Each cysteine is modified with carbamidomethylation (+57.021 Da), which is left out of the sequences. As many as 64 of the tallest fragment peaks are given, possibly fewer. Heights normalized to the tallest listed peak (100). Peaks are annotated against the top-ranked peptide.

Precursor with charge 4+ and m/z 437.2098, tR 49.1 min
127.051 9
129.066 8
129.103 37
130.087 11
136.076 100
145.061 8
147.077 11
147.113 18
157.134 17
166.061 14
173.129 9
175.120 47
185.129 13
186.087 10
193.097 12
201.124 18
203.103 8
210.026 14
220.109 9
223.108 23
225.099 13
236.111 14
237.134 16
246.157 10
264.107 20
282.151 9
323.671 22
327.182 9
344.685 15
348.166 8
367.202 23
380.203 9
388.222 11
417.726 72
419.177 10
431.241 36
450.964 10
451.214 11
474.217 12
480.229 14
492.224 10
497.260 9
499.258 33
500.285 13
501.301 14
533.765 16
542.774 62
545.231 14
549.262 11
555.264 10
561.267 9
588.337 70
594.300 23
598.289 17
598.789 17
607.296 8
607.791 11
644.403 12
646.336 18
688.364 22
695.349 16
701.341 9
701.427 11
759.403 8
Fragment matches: y1 at 175.12; y6++ at 367.20; y7++ at 417.73; y8++ at 499.26; y9++ at 542.77; y10++ at 607.30; y9-H2O++ at 533.77; y10-H2O++ at 598.29; b3-NH3 at 419.18; imm(Y) at 136.08; y10-H2O++ isotope at 598.79
Matches:
* KCFPESYTTEATRR (0.90)
Chemical formula: C74H116N22O25S | Calculated monoisotopic mass: 1744.8203 Da | Precursor error: -5.8 ppm | Intensity explained: 34% | Source protein: Bleomycin hydrolase (BLMH, Q13867) | Order not shown by the fragments: K1-P4, T9-R13

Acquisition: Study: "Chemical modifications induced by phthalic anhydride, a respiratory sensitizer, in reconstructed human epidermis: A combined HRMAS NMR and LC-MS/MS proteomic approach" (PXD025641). The sample analysed here came from Homo sapiens. The sample: material: reconstructed human epidermis. Digestion of the proteins employed trypsin. Mass spectrometer: Q Exactive HF.